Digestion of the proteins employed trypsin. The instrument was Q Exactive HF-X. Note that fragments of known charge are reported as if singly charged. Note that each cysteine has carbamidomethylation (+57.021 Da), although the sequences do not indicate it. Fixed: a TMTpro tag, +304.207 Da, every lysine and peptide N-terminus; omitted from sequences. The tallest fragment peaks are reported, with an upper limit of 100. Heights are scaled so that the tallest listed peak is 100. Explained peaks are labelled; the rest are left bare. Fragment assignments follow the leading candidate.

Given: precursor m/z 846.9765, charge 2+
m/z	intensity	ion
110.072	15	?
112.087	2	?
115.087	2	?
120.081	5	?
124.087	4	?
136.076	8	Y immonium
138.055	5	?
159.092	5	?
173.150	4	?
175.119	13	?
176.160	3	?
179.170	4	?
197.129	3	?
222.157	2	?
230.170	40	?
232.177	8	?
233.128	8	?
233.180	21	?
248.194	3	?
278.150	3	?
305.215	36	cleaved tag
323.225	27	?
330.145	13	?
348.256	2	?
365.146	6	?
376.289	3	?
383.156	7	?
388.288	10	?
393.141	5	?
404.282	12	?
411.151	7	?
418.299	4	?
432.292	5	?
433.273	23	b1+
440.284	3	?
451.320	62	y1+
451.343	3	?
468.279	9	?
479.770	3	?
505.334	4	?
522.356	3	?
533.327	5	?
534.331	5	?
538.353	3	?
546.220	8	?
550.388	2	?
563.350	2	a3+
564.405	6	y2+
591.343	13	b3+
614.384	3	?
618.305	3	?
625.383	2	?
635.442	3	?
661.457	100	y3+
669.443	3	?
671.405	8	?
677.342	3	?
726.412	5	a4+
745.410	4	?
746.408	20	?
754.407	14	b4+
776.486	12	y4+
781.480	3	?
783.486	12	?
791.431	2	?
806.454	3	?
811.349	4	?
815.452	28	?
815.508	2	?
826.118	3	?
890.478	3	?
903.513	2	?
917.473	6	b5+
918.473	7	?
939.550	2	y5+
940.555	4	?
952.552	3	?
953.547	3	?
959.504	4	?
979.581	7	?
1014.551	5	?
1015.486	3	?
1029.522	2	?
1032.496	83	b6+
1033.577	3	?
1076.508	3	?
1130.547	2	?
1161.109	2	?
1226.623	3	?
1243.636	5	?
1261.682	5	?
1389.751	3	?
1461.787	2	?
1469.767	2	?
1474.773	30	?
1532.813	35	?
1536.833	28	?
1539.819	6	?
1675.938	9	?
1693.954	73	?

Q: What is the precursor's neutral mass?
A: First m/z − 1.00728, then × 2: 1691.938 Da.

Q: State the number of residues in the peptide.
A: 9 residues in total.

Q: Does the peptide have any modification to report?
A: Negative.

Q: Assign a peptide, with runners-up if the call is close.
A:
* QGTYYDPIK [0.99]